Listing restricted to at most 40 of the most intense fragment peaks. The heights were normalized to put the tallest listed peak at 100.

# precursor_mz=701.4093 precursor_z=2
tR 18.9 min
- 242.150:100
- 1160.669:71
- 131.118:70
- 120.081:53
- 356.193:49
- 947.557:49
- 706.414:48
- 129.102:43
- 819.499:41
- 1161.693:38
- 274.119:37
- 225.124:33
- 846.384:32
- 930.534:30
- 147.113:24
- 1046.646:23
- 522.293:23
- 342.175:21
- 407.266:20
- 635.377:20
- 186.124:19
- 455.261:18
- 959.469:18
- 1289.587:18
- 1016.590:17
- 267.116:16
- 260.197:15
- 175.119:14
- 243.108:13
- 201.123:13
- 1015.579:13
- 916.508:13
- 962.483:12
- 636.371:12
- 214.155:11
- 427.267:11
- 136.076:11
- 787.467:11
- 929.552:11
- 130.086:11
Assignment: LQNVQIALDFLK
Assignment confidence: firm
Chemical formula: C65H108N16O18 | Calculated monoisotopic mass: 1400.8028 Da | Precursor error: +0.9 ppm | Backbone bonds with an ion: 10 of 11 | Precursor neutral mass: 1400.804 Da | Order taken from the database: L1-Q2
Annotation: 147.11: y1; 260.20: y2; 407.27: y3; 522.29: y4; 635.38: y5; 706.41: y6; 819.50: y7; 947.56: y8; 1160.67: y10; 242.15: b2; 356.19: b3; 455.26: b4; 129.10: y1-18; 130.09: y1-17; 929.55: y8-18; 930.53: y8-17; 225.12: b2-17; 214.16: a2; 427.27: a4; 243.11: internal-QN; 342.18: internal-QNV; 120.08: immonium F

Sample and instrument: Sample conditions: strain: H9c2. Enzymatic digestion was performed using trypsin. Precursors were fragmented using HCD.